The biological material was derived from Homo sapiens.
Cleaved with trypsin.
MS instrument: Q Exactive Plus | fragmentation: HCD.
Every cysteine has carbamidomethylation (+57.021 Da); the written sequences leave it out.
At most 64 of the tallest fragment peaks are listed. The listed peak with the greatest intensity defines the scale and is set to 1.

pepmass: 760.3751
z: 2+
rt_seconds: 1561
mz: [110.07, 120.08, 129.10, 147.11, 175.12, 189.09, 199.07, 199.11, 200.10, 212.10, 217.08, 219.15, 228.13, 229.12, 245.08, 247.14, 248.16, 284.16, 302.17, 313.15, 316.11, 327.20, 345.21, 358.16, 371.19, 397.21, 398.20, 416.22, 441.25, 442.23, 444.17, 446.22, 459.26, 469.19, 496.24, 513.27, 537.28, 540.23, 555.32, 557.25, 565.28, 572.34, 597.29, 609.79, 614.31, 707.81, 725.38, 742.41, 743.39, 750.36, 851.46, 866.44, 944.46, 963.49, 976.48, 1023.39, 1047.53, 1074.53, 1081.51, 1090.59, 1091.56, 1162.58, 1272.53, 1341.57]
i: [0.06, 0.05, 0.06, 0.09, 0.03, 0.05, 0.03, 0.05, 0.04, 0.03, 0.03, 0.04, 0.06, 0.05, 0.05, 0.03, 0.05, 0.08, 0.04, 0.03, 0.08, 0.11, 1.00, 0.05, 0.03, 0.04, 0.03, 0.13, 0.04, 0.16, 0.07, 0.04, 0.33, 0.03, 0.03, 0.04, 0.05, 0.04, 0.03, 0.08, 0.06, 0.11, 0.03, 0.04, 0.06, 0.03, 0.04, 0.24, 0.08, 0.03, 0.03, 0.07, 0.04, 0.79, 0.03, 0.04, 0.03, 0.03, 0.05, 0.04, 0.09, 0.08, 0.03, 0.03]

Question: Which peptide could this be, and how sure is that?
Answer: LN(deam)EAQPSTIATSMR
Conf.: 98%

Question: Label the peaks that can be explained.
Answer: 175.12 y1+; 229.12 b2+; 284.16 internal STI-H2O; 302.17 internal STI; 313.15 internal QPS; 316.11 internal N(deam)EA; 358.16 b3+; 444.17 internal N(deam)EAQ; 537.28 y10-H2O++; 540.23 b5-NH3+; 557.25 b5+; 565.28 y5+; 866.44 y8+; 963.49 y9+; 1074.53 y10-NH3+; 1091.56 y10+; 1162.58 y11+

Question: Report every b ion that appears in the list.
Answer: b2, b3 and b5.

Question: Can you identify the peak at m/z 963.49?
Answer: That's y9+ at m/z 963.49, in other words the last 9 residues (PSTIATSMR), charge 1+.

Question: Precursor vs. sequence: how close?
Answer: By calculation the m/z is 760.3747, which means an error of +0.6 ppm.